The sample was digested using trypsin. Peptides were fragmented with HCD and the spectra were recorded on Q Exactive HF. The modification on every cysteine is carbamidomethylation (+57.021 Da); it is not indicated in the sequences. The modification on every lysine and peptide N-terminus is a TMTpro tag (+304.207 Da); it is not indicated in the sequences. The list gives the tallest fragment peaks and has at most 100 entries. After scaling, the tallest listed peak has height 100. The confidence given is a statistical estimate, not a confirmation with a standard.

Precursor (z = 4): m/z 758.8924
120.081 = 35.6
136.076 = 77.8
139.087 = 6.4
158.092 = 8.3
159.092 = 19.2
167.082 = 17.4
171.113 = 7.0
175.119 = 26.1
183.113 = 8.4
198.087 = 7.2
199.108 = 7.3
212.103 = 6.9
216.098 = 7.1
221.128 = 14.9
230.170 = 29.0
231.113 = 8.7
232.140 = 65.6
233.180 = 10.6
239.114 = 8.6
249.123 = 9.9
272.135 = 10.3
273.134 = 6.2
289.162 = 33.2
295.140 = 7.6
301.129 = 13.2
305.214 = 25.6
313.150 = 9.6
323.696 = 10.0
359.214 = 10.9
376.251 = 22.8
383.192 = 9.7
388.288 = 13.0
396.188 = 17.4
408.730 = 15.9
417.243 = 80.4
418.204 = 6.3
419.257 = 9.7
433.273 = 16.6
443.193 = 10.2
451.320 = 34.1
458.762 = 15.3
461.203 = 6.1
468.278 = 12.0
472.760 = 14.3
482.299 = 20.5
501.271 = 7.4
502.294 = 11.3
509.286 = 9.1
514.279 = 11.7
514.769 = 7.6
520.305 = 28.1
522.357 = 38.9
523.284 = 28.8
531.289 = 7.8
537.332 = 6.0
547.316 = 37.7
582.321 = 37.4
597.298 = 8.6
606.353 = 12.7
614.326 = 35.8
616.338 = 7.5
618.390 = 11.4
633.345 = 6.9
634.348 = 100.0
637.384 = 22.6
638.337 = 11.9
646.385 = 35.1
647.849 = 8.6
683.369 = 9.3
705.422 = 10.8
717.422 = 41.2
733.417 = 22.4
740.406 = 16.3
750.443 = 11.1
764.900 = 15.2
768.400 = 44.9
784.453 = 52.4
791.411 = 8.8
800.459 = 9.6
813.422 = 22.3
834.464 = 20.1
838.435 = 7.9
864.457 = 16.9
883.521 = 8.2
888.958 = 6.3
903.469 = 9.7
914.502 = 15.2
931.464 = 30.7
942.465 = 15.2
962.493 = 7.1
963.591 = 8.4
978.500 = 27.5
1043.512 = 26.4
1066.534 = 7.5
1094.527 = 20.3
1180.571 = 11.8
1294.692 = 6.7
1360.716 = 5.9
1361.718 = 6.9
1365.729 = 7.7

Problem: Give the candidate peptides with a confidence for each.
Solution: AGSNVM(+15.99)QTFTFYASEDKLENR (0.90)

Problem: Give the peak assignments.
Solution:
120.081 Imm-F
136.076 Imm-Y
158.092 y1-NH3
175.119 y1
272.135 y2-NH3
289.162 y2
305.214 intact tag
376.251 b1
418.204 y3
433.273 b2
482.299 y5++
502.294 b3-H2O
520.305 b3
531.289 y4
606.353 a4
616.338 b4-H2O
634.348 b4
647.849 y8++
683.369 y9++
705.422 a5
733.417 b5
764.900 y10++
838.435 y11++
888.958 y12++
962.493 y13++
963.591 y5
1294.692 y8
1365.729 y9

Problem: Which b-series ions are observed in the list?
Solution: b1, b2, b3, b4 and b5.